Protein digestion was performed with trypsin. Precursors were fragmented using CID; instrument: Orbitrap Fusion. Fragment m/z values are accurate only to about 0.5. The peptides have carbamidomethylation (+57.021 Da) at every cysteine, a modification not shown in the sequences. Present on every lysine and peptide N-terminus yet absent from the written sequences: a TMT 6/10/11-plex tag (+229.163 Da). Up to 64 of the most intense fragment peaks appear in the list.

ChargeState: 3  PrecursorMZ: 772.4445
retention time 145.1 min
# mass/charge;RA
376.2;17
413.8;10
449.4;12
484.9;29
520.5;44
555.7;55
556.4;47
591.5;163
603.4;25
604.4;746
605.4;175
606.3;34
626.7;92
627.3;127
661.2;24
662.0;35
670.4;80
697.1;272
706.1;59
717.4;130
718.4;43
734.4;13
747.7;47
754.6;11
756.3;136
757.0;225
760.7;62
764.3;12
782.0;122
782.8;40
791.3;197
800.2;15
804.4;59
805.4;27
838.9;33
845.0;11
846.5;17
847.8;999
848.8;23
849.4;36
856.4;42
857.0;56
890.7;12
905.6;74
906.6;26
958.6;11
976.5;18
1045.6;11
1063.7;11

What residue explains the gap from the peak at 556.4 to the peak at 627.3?
With a residue mass of 71.0, alanine (A) matches the gap of 70.9.

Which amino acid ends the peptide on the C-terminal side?
The residue is lysine (K).

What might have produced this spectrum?
AAAIAQAAAAAAASATSIPMK 0.99

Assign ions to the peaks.
| m/z | ion |
|---|---|
| 520.5 | b10^2+ |
| 555.7 | b11^2+ |
| 556.4 | b4 |
| 591.5 | b12^2+ |
| 603.4 | y10^2+ |
| 604.4 | y3 |
| 605.4 | y3 isotope |
| 626.7 | b13^2+ |
| 627.3 | b5 |
| 670.4 | b14^2+ |
| 697.1 | b15-H2O^2+ |
| 706.1 | b15^2+ |
| 717.4 | y4 |
| 718.4 | y4 isotope |
| 756.3 | b16^2+ |
| 804.4 | y5 |
| 805.4 | y5 isotope |
| 847.8 | b18-H2O^2+ |
| 856.4 | b18^2+ |
| 905.6 | y6 |
| 906.6 | y6 isotope |

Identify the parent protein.
RNA-binding protein 39 (PAPYR_8472, A0ABQ8UD27), residues 624 to 644.